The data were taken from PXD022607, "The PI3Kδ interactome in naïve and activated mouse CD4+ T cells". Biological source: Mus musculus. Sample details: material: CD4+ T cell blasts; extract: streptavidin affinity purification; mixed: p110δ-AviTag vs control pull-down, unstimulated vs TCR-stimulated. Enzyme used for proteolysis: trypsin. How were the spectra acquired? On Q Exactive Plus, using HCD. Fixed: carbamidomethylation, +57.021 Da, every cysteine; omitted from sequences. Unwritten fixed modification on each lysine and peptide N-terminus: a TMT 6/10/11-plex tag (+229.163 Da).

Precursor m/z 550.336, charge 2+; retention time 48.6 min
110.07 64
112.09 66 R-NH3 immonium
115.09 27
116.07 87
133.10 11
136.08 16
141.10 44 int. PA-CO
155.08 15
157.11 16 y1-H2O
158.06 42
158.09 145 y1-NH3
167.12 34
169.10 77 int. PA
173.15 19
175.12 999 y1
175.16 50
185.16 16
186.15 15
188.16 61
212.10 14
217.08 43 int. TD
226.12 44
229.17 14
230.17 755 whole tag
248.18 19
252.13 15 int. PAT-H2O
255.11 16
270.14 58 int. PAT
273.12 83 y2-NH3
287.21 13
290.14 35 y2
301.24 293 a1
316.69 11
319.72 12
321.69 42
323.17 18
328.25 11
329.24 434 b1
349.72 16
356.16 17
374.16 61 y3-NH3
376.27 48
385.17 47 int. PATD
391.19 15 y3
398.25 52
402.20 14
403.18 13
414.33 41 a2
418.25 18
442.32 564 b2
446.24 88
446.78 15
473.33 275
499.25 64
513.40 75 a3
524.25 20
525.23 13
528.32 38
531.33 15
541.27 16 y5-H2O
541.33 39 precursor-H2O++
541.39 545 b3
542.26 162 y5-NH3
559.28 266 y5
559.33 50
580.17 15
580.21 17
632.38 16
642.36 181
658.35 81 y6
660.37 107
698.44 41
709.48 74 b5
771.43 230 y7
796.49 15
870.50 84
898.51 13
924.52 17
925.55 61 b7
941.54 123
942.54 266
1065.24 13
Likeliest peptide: VLVPATDR (very high, 99%)
Protein's organism: Mus musculus; Precursor neutral mass: 1098.657 Da